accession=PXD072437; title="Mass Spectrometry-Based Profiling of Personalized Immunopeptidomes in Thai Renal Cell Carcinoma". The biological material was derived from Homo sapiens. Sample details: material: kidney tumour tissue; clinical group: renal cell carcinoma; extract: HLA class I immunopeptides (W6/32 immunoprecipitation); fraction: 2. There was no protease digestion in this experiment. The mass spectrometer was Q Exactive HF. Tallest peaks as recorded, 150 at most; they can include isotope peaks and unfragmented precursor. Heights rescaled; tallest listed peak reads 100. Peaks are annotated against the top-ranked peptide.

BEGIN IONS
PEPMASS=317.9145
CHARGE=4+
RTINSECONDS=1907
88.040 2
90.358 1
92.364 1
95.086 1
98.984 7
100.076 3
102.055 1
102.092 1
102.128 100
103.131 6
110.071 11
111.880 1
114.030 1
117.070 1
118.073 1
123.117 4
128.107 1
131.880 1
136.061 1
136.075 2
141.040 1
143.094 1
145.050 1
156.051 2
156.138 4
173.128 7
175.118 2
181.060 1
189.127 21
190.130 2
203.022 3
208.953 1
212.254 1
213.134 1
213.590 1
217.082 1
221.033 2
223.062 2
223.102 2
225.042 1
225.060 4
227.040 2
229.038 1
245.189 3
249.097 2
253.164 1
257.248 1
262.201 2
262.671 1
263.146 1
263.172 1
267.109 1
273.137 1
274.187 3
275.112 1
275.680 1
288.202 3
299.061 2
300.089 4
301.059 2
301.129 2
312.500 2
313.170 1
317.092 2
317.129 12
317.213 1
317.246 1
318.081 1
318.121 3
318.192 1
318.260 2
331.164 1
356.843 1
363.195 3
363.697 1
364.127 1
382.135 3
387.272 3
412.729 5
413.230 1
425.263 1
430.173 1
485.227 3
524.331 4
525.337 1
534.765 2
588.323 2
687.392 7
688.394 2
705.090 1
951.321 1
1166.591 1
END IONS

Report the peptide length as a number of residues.
A total of 10 residues.

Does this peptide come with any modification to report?
None to report.

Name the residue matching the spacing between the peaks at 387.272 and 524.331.
A residue mass of 137.059, that of histidine (H), matches the observed gap of 137.059.

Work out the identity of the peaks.
274.187 y2, 387.272 y3, 524.331 y4, 262.671 y4++, 687.392 y5, 412.729 y6++, 534.765 y8++, 356.843 y8+++, 100.076 y1-H2O, 173.128 a2, 88.040 immonium D, 102.055 immonium E, 110.071 immonium H, 136.075 immonium Y, 263.172 y4++ isotope, 413.230 y6++ isotope, 525.337 y4 isotope, 688.394 y5 isotope

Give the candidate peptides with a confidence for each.
SLDEHYHIRV
How sure: 0.99